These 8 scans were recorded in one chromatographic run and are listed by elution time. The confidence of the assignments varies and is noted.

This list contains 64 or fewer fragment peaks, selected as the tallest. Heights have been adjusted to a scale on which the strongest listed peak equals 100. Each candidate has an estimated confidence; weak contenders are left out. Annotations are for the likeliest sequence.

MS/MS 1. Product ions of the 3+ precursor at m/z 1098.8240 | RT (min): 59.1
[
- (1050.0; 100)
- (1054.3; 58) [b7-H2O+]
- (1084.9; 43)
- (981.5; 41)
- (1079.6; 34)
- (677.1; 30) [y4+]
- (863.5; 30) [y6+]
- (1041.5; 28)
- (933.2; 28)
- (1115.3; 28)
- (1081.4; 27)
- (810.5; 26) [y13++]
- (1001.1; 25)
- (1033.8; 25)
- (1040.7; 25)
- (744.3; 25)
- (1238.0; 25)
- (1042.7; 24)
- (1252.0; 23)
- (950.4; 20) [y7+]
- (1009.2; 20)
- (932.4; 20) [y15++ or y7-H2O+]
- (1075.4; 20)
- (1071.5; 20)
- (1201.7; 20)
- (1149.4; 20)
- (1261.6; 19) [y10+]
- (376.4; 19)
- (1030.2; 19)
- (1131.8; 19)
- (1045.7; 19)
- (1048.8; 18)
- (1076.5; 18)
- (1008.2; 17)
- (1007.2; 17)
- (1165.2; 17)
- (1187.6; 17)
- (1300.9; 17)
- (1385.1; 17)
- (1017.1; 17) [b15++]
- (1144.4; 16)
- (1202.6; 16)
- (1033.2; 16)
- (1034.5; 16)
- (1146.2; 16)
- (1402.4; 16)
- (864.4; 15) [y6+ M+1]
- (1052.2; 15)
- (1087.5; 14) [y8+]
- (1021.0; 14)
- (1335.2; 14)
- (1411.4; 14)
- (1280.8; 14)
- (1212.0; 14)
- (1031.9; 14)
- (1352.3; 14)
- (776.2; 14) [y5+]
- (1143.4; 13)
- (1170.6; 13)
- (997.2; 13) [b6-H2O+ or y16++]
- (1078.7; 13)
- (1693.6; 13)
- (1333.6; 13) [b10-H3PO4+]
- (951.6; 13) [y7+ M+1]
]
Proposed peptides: {"[TMT6plex]-VNFS[Phospho]EEGETEEDDQDSSHSSVTTVK[TMT6plex]": "70%", "[TMT6plex]-VNFSEEGET[Phospho]EEDDQDSSHSSVTTVK[TMT6plex]": "15%"}

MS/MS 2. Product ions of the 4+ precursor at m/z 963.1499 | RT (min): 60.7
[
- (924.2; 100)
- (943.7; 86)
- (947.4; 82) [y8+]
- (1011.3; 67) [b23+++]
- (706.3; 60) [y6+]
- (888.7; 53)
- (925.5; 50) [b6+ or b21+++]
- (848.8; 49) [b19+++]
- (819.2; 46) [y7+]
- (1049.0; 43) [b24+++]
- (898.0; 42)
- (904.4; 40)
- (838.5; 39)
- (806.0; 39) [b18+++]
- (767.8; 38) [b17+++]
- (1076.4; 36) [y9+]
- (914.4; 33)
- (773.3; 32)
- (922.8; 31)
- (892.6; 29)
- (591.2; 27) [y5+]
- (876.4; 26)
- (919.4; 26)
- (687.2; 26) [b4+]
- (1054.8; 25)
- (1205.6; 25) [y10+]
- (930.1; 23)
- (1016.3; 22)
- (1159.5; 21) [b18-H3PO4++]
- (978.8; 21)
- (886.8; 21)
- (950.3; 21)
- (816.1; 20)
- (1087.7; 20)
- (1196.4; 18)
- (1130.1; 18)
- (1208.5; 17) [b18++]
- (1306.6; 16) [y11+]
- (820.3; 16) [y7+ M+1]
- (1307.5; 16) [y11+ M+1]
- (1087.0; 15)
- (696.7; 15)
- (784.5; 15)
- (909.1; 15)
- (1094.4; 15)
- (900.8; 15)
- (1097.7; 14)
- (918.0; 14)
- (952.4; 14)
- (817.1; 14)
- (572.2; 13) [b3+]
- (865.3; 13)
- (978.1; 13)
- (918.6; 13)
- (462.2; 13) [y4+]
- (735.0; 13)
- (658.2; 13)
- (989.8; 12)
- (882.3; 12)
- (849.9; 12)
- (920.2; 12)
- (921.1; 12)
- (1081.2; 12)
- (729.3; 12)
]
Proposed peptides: {"[TMT6plex]-NIDDAS[Phospho]QM[Oxidation]DLFHRDSDDDQTEEQLDESEAR": "85%", "[TMT6plex]-NIDDASQM[Oxidation]DLFHRDS[Phospho]DDDQTEEQLDESEAR": "15%"}

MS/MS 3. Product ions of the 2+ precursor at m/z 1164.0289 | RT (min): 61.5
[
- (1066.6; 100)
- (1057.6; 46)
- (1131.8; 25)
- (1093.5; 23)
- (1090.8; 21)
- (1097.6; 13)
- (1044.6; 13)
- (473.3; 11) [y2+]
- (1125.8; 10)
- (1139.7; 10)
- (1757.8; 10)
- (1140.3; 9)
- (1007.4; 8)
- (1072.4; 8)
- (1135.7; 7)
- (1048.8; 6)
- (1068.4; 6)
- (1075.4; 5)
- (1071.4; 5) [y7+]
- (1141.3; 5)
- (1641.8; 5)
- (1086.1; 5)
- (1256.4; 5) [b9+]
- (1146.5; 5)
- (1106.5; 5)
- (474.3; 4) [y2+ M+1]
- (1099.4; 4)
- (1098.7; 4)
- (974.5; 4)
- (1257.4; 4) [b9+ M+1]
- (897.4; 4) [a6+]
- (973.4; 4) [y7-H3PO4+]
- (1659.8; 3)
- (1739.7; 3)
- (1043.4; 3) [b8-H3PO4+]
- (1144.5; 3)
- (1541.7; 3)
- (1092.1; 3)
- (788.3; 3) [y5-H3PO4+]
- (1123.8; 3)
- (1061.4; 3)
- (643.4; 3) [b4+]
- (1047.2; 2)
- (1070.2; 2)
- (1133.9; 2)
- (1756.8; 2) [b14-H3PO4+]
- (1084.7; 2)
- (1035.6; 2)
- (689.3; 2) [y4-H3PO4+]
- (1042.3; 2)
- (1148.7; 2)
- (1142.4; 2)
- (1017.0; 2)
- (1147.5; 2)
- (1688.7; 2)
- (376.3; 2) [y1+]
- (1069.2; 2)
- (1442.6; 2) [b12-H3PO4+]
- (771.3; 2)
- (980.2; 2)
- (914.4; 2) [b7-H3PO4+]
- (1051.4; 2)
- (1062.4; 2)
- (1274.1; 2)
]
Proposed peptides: {"[TMT6plex]-GNIET[Phospho]TSEDGQVFS[Phospho]PK[TMT6plex]": "40%", "[TMT6plex]-GNIETT[Phospho]SEDGQVFS[Phospho]PK[TMT6plex]": "25%", "[TMT6plex]-GNIETTS[Phospho]EDGQVFS[Phospho]PK[TMT6plex]": "20%"}

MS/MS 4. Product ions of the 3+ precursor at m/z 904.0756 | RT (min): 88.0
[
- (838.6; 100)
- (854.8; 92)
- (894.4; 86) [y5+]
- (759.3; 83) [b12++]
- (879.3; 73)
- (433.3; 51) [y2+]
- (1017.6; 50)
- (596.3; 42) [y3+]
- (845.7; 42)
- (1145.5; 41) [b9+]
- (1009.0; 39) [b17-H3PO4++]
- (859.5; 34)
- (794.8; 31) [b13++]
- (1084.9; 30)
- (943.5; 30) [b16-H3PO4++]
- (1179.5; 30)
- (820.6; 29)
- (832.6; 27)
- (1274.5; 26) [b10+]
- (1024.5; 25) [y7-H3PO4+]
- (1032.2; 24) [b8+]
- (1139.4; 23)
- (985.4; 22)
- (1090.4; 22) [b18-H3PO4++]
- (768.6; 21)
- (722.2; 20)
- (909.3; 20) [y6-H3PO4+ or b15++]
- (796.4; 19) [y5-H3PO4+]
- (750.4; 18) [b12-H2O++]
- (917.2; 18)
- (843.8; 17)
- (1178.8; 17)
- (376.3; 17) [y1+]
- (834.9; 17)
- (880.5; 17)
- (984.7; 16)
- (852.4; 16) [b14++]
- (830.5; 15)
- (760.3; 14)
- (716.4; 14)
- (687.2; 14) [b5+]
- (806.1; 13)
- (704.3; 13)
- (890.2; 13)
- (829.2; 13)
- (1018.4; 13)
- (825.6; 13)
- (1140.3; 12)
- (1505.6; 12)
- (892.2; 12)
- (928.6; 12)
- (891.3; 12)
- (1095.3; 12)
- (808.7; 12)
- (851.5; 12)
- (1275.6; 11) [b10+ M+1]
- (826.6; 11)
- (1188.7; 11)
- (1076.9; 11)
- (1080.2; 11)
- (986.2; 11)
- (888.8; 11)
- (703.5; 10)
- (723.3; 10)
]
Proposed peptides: {"[TMT6plex]-ADTGLDDDIENEADIS[Phospho]MYGK[TMT6plex]": "99%"}

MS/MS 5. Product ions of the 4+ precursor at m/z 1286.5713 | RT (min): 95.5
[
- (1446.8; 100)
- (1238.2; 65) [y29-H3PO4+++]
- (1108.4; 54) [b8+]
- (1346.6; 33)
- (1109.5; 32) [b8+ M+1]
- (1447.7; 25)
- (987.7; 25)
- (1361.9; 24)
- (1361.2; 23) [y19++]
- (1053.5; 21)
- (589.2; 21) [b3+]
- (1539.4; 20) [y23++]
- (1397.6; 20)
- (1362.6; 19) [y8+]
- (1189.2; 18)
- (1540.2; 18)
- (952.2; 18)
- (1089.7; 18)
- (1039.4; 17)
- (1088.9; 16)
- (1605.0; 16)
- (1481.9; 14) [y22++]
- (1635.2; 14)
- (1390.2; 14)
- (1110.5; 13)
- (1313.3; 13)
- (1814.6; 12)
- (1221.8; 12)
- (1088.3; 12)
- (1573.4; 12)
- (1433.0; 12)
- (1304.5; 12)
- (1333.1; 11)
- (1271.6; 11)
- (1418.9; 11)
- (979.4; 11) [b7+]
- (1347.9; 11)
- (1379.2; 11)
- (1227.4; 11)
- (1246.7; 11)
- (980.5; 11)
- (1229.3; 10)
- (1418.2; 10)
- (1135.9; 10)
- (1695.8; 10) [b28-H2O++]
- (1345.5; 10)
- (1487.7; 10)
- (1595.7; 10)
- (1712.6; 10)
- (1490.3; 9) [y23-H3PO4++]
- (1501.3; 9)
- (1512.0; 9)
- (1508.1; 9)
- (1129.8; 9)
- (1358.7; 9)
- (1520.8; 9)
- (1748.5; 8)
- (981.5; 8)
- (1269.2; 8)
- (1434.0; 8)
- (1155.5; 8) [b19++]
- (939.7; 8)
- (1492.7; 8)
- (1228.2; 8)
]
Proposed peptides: {"[TMT6plex]-EETPPPVEPEEEEDTEDAGLDDWEAMAS[Phospho]DEETEK[TMT6plex]VEGNK[TMT6plex]": "70%", "[TMT6plex]-EETPPPVEPEEEEDTEDAGLDDWEAMASDEET[Phospho]EK[TMT6plex]VEGNK[TMT6plex]": "20%"}

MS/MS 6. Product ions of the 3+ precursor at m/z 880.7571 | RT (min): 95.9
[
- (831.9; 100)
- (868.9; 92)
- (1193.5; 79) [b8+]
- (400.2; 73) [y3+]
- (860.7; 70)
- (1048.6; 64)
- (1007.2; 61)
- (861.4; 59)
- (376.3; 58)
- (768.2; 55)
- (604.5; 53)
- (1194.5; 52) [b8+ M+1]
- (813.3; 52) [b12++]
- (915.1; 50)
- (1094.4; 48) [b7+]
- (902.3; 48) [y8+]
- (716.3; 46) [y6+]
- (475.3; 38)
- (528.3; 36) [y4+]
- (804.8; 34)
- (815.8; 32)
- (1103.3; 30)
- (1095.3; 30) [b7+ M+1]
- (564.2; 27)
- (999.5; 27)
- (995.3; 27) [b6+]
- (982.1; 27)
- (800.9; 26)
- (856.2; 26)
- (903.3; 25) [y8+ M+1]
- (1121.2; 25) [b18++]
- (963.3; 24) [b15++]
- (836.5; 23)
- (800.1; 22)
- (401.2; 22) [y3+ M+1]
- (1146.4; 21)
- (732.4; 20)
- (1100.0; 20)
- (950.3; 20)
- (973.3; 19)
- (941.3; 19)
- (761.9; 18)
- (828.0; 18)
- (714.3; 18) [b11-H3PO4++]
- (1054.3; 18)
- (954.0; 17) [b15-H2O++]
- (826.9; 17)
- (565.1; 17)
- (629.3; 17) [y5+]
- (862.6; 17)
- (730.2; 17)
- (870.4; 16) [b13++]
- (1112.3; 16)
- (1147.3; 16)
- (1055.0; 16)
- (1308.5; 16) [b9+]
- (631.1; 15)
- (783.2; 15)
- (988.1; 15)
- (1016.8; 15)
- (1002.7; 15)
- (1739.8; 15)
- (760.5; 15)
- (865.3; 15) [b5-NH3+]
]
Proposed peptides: {"[TMT6plex]-ENLT[Phospho]DLVVDTDTLGESTQPQR": "90%"}

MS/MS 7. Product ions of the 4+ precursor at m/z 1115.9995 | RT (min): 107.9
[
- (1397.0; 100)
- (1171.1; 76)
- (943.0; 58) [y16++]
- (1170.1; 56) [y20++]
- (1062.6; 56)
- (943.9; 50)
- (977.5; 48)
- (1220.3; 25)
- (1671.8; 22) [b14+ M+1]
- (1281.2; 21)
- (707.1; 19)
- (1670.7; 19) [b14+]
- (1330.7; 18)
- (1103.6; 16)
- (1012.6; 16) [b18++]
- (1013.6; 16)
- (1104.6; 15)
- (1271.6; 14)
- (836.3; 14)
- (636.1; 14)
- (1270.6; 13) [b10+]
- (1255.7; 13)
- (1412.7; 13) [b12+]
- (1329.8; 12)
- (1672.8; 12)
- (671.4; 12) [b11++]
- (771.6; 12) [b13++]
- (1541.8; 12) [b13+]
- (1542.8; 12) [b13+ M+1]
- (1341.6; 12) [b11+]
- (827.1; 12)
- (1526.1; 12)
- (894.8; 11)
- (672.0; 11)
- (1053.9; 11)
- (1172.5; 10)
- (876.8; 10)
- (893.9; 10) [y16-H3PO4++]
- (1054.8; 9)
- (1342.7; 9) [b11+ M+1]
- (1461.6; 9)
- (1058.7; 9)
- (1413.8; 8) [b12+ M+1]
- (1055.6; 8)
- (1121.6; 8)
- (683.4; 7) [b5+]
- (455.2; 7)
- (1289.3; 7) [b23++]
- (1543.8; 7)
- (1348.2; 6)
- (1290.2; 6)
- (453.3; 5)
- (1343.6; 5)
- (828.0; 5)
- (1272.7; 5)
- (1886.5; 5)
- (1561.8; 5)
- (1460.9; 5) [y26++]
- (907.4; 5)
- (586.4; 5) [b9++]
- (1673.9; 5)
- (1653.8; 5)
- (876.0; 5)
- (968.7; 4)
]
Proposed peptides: {"[TMT6plex]-LGLGIDEDEVAAEEPNAAVPDEIPPLEGDEDAS[Phospho]RM[Oxidation]EEVD": "90%"}

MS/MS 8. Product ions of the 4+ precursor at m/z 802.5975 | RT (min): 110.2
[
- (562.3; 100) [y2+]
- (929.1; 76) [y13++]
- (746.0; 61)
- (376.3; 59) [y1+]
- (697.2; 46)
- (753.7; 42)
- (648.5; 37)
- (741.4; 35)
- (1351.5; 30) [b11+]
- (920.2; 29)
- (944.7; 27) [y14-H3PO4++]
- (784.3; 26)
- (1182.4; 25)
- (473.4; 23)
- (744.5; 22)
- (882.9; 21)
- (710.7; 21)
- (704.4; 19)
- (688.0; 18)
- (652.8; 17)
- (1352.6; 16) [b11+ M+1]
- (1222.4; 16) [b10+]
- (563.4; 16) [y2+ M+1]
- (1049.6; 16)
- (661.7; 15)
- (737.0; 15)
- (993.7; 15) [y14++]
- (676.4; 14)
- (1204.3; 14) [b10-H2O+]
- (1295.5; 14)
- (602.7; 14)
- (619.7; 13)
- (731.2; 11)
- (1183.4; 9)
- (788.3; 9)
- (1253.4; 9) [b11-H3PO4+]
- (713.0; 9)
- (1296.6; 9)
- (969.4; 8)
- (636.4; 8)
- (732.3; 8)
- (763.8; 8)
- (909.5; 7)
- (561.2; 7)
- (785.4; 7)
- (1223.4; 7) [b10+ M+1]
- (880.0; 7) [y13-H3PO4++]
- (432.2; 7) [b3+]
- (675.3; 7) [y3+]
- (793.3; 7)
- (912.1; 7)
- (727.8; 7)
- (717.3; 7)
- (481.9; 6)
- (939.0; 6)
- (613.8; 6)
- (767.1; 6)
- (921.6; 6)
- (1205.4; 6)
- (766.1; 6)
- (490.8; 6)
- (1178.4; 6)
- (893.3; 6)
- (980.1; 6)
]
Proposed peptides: {"[Acetyl]-MEEPQS[Phospho]DPSVEPPLS[Phospho]QETFSDLWK[TMT6plex]": "25%", "[Acetyl]-MEEPQS[Phospho]DPSVEPPLSQETFS[Phospho]DLWK[TMT6plex]": "20%", "[Acetyl]-MEEPQSDPS[Phospho]VEPPLS[Phospho]QETFSDLWK[TMT6plex]": "15%", "[Acetyl]-MEEPQSDPS[Phospho]VEPPLSQETFS[Phospho]DLWK[TMT6plex]": "15%", "something unlisted": "25%"}

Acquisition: Species of origin: Homo sapiens. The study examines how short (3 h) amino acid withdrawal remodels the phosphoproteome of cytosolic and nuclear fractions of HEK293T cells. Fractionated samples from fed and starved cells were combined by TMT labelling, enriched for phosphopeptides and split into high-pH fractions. Digestion enzyme: trypsin. Fragmentation was carried out by CID, with Orbitrap Fusion Lumos as the instrument. Fragments were measured at unit resolution, so match them within 0.5 m/z.